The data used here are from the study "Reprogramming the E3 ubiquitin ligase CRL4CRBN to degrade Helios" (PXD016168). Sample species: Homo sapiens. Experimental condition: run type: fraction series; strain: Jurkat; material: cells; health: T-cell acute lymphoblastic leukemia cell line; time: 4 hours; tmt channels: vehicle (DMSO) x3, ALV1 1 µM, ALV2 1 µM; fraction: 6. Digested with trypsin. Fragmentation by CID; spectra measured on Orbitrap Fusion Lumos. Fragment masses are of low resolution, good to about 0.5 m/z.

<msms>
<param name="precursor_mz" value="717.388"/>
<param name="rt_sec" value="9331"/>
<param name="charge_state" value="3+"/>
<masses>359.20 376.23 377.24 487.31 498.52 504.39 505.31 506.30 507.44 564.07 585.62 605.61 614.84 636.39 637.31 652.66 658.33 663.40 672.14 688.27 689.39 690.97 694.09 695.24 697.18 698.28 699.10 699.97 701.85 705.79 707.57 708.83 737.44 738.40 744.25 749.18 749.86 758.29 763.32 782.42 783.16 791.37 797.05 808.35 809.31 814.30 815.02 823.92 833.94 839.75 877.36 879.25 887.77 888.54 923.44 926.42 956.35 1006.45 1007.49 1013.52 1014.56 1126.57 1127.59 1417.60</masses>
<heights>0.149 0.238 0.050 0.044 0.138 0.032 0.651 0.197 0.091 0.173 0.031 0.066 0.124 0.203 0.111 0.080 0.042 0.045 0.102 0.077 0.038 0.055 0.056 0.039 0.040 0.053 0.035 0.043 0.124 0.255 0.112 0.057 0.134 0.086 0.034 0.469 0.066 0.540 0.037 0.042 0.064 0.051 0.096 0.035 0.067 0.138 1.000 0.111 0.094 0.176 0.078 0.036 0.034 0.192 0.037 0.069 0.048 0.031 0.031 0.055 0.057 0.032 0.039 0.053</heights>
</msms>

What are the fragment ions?
376.23 y(1) +K(+229.16) | 505.31 y(2) +E | 636.39 y(3) +M | 737.44 y(4) +T | 808.35 y(5) +A | 923.44 y(6) +D | 359.20 b(1) +(+229.16)-E | 1013.52 b(7) | 1126.57 b(8) +L | 564.07 b(8)++ | 614.84 b(9)++ +T | 672.14 b(10)++ +D | 707.57 b(11)++ +A | 758.29 b(12)++ +T | 487.31 y(2)-H2O | 791.37 y(5)-NH3 | 1006.45 y(7)-H2O | 708.83 y(11)-H2O++ | 498.52 b(7)-H2O++ | 749.18 b(12)-H2O++ | 377.24 y(1) 13C | 506.30 y(2) 13C | 637.31 y(3) 13C

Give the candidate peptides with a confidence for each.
{"(+229.16)-EPPYPSILTDATMEK(+229.16)": "99%"}

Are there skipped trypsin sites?
No site was missed.